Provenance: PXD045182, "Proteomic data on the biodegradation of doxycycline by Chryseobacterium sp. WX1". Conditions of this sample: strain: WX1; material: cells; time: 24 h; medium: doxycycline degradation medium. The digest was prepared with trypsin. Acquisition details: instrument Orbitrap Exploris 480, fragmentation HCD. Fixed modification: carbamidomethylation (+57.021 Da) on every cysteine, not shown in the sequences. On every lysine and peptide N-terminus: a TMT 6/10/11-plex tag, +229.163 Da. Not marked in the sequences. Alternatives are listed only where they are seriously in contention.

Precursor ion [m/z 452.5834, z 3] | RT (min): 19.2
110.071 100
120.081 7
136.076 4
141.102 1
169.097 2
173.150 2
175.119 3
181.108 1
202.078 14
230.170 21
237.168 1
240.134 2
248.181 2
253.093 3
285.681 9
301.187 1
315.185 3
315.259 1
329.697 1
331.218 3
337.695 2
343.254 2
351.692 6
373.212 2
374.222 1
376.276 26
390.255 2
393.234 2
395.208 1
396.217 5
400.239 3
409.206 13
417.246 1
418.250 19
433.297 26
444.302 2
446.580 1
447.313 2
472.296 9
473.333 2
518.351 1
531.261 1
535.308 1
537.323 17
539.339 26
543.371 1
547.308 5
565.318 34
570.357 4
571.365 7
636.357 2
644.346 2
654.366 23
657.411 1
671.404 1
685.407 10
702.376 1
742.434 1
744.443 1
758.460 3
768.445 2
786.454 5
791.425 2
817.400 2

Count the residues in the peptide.
Residues: 7.

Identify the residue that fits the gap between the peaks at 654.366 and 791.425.
Subtraction gives 137.059, which matches the residue mass of histidine (H) (137.059).

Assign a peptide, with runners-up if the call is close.
TSFHDYK
Match confidence: 99%
Competing matches: none close

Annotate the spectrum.
110.07 (Imm-H) | 120.08 (Imm-F) | 136.08 (Imm-Y) | 230.17 (intact tag) | 253.09 (internal HD) | 331.22 (b1) | 351.69 (b4^2) | 376.28 (y1) | 390.26 (a2) | 396.22 (y4^2) | 400.24 (b2-18) | 409.21 (b5^2) | 418.25 (b2) | 446.58 (prec-18^3) | 537.32 (a3) | 539.34 (y2) | 547.31 (b3-18) | 565.32 (b3) | 636.36 (y3-18) | 654.37 (y3) | 702.38 (b4) | 791.43 (y4) | 817.40 (b5)

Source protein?
AP endonuclease (EG352_14550, A0AAD0YX44, Chryseobacterium indologenes), residues 281 to 287; the same sequence is also encoded elsewhere (other genes: 5).

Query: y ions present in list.
y1, y2, y3 and y4.

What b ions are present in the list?
b1, b2, b3, b4 and b5.

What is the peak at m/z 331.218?
The peak at m/z 331.218 is the ion b1, which here means the first residue (T), charge 1+.